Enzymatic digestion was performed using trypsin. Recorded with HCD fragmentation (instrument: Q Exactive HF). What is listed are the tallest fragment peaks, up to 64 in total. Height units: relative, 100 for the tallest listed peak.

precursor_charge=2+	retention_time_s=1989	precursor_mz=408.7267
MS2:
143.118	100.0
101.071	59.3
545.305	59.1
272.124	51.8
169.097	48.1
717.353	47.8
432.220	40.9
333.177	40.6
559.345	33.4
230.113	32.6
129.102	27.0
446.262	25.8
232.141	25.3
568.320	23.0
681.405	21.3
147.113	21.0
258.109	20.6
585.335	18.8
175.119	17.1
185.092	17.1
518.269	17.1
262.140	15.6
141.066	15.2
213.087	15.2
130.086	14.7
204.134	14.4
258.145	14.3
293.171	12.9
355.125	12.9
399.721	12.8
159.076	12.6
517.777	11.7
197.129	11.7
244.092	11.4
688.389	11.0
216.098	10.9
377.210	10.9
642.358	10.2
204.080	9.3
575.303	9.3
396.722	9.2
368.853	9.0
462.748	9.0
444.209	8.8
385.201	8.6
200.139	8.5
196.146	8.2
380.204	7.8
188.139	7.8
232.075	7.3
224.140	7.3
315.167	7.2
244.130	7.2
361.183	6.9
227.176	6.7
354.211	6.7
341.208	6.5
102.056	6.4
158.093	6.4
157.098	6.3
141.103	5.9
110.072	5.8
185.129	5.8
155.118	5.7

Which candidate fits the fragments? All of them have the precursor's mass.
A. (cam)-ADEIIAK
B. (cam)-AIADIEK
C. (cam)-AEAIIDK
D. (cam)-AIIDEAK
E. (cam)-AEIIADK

(cam)-AEIIADK (E). Per candidate, the matched b and y ions number 3 for A, 3 for B, 5 for C, 3 for D and 7 for E.

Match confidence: probable
Ion assignments: 101.071 a1 | 102.056 immonium E | 129.102 y1-H2O | 130.086 y1-NH3 | 147.113 y1 | 230.113 a2 | 244.130 y2-H2O | 258.109 b2 | 262.140 y2 | 315.167 y3-H2O | 333.177 y3 | 399.721 parent-H2O^2 | 446.262 y4 | 559.345 y5 | 688.389 y6